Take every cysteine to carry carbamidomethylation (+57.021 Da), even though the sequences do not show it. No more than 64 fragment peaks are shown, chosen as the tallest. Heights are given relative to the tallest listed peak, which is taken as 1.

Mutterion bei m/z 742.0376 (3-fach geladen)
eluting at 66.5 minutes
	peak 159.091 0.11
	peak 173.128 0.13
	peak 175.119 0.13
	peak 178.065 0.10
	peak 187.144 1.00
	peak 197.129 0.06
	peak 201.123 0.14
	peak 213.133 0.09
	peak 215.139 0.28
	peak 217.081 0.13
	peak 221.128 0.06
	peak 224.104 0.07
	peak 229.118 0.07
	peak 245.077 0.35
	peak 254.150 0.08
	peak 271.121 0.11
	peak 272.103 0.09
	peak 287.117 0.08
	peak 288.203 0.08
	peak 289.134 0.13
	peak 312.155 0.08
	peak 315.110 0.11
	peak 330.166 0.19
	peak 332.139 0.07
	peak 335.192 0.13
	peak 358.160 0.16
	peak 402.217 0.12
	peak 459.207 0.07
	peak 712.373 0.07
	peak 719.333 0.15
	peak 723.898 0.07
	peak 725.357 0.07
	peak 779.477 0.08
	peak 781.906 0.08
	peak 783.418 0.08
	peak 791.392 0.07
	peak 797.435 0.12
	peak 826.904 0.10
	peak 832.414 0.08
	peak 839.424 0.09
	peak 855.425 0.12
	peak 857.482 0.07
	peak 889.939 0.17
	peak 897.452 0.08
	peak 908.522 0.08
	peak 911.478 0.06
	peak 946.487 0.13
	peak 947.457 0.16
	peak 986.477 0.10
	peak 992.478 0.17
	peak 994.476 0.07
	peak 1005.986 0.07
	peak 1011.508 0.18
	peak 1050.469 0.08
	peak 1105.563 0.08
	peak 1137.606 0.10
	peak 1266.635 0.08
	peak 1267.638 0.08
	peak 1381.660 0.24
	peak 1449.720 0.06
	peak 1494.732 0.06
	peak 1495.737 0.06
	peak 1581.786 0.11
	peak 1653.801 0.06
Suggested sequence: TIDEIASIDENDESLRLYK - 0.99
Modified residues: none; Molecular formula: C95H154N24O37; Error: +0.1 ppm; Intensity explained: 36%; Bond coverage: 10 of 18; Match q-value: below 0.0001; Protein match: Uncharacterized protein (DPMN_025020, A0A9D4LSH6); Protein positions: 26-44; Measured neutral mass: 2223.091 Da; Residues the ladder does not order: T1-I2, E10-D12, S14-K19
Annotated peaks:
187.144 → a2
197.129 → b2-H2O
215.139 → b2
312.155 → b3-H2O
330.166 → b3
358.160 → int(IDE)
459.207 → b4
779.477 → y6
791.392 → y13(2+)
826.904 → y14(2+)
908.522 → y7
1266.635 → y10
1267.638 → y10 iso1
1381.660 → y11
1494.732 → y12
1495.737 → y12 iso1
1581.786 → y13

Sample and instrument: organism=Dreissena polymorpha. Enzyme: trypsin. The instrument used was Q Exactive.